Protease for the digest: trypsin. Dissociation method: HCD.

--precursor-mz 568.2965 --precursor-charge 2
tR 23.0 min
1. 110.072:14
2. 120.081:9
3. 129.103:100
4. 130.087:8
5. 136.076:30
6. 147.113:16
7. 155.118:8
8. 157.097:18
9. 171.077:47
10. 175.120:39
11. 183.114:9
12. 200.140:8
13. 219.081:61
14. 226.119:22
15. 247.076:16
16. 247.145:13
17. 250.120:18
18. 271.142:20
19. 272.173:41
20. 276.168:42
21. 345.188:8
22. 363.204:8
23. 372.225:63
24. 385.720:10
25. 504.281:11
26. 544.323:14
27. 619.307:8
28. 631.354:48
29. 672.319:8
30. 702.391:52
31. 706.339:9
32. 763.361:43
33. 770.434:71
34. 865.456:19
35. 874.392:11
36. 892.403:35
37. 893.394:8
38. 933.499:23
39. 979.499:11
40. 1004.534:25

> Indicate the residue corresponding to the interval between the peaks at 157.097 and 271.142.
Gap of 114.045 observed, consistent with residue mass 114.043 for asparagine (N).

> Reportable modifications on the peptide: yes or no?
None.

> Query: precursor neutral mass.
Take the m/z, subtract 1.00728, multiply what remains by 2, and you get 1134.578 Da.

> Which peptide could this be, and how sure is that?
GVNYASGAAGIR (confident, 99%)

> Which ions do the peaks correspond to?
y1 at 175.12; y6 at 544.32; y7 at 631.35; y8 at 702.39; y9 at 865.46; y10 at 979.50; b2 at 157.10; b3 at 271.14; a2 at 129.10; imm Y at 136.08
Likely interfering peptide: KAYPQAWIR, charge 2, m/z 566.82; its peaks: b2 at 200.14; b3 at 363.20; y6 at 770.43; y7 at 933.50; y8 at 1004.53